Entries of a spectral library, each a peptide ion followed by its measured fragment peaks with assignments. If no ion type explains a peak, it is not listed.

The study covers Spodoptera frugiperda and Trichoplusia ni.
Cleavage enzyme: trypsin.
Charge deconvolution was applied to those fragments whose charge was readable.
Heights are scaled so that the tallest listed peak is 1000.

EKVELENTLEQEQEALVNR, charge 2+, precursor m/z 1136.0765
240.134  246 [b2-H2O]
258.144  156 [b2]
289.163  197 [y2]
357.212  218 [b3]
486.259  221 [b4]
572.353  224 [y5]
1086.563  661 [y9]
1215.608  726 [y10]
1328.658  316 [y11]
1429.733  890 [y12]
1543.760  780 [y13]
1672.807  1000 [y14]
1785.909  551 [y15]
1914.946  258 [y16]
Estimated confidence: 99%

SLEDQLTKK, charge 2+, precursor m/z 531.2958
129.103  77 [y1-H2O]
130.086  31 [y1-NH3]
147.113  76 [y1]
173.129  771 [a2]
187.144  36 [internal-LT-CO]
197.129  10 [internal-LT-H2O]
201.124  233 [b2]
215.139  29 [internal-LT]
230.150  38 [internal-TK]
244.093  10 [internal-DQ]
275.208  57 [y2]
330.168  28 [b3]
355.125  34 [internal-EDQ-H2O]
373.136  29 [internal-EDQ]
376.255  67 [y3]
445.195  23 [b4]
486.219  22 [internal-LEDQ]
489.339  46 [y4]
600.370  42 [y5-NH3]
617.400  108 [y5]
714.411  18 [y6-H2O]
732.426  256 [y6]
843.456  261 [y7-H2O]
861.469  1000 [y7]
974.554  149 [y8]
1061.586  610 [parent]
Estimated confidence: 99%